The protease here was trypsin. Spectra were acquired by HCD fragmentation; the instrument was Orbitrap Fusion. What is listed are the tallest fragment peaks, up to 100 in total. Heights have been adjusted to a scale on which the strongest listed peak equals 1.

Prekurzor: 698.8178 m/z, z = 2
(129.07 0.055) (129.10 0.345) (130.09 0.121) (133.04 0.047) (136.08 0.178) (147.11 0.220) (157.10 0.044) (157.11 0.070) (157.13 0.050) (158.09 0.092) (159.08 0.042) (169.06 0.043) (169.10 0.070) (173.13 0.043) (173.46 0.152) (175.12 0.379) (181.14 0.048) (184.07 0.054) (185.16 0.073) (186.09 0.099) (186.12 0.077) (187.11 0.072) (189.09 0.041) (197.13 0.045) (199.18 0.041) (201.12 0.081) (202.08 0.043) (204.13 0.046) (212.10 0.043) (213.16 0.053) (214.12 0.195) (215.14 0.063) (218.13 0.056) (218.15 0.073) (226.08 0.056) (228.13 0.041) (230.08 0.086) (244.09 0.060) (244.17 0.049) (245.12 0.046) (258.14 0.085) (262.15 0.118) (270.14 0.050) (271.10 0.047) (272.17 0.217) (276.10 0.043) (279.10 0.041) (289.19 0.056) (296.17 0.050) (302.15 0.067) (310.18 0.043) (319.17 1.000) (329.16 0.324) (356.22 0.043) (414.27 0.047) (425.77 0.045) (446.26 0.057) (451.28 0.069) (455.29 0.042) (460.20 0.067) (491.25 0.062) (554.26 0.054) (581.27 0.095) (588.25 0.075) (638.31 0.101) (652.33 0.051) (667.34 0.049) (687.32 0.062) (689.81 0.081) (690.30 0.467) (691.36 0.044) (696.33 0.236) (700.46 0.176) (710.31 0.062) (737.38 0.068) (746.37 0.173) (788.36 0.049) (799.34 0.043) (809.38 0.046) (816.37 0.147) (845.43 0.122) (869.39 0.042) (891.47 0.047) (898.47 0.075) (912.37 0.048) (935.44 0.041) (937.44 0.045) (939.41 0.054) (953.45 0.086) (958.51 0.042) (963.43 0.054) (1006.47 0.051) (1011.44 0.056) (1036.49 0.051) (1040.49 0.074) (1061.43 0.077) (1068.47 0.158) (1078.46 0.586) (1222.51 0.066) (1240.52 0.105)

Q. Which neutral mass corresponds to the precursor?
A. 1395.621 Da, from (m/z − 1.00728) × 2.

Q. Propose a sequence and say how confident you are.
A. RGDMQVEFDGSR, 99%

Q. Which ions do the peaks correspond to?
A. y(1)-H2O at 157.11, y(1)-NH3 at 158.09, y(1) at 175.12, internal-QV at 228.13, y(2)-NH3 at 245.12, y(2) at 262.15, y(3)-NH3 at 302.15, y(3) at 319.17, b(3) at 329.16, b(4) at 460.20, y(5) at 581.27, b(5) at 588.25, b(6) at 687.32, precursor-H2O^2+ at 689.81, precursor-NH3^2+ at 690.30, y(6) at 710.31, b(7)-NH3 at 799.34, y(7) at 809.38, b(7) at 816.37, a(8) at 935.44, y(8) at 937.44, b(8) at 963.43, b(9)-NH3 at 1061.43, y(9) at 1068.47, b(9) at 1078.46, b(11) at 1222.51, y(11) at 1240.52

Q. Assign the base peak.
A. The peak at m/z 319.17 is y(3): the last 3 residues (GSR), charge 1+.

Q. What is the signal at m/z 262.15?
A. The peak at m/z 262.15 is the ion y(2), which here means the last 2 residues (SR), charge 1+.

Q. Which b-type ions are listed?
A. b3, b4, b5, b6, b7, b8, b9 and b11.

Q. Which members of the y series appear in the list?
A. y1, y2, y3, y5, y6, y7, y8, y9 and y11.